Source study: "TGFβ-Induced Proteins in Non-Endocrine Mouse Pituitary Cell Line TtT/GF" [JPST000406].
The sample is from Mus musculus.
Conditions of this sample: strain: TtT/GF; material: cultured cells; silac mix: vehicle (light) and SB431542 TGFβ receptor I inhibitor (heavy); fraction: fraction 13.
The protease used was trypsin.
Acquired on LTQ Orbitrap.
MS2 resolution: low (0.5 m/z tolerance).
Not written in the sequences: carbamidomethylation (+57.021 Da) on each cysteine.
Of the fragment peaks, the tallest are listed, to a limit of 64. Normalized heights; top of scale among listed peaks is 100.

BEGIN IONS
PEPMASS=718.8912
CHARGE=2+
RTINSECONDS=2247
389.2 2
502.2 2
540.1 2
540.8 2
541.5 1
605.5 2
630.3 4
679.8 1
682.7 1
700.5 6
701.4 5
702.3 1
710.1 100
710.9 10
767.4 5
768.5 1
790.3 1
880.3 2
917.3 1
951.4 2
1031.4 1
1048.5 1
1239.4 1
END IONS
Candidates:
#1 QVEEALHQLHAR[Label:13C(6)] | 0.99
Mods: a heavy SILAC label on R12 | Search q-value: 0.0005 | Source protein: 26S proteasome non-ATPase regulatory subunit 9 (Psmd9, Q9CR00) | Residues: 92-103 | Taxon: Mus musculus | Observed mass: 1435.768 Da
Labelled peaks: y3 at 389.2 | y4 at 502.2 | y5 at 630.3 | prec-H2O++ at 710.1 | y6 at 767.4 | y6 13C at 768.5 | b9 at 1048.5